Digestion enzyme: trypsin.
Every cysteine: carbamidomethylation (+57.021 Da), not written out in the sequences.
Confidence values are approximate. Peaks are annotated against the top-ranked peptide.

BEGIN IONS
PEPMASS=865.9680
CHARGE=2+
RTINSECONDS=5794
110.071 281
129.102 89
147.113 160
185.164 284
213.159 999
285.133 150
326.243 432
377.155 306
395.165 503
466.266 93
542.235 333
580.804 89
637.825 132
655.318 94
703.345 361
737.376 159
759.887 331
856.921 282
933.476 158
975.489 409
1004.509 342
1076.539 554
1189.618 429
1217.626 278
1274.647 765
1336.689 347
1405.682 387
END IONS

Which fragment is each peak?
147.113,y1 +K
466.266,y4 +TFA
933.476,y9
1004.509,y10 +A
580.804,y12++ +GV
1217.626,y13 +G
1274.647,y14 +G
637.825,y14++
1405.682,y15 +M
703.345,y15++
759.887,y16++ +I
213.159,b2 +LV
326.243,b3 +I
129.102,y1-H2O
185.164,a2
110.071,imm(H)

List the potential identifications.
LVIMGGGVAGHTTATFAK, probability 99%
Likely co-fragmented peptide: EQHFITGAQAMAEAVK, 2+, precursor 865.93. Ions: b3 395.165, b4 542.235, b5 655.318, y10 975.489, y11 1076.539, y12 1189.618, y13 1336.689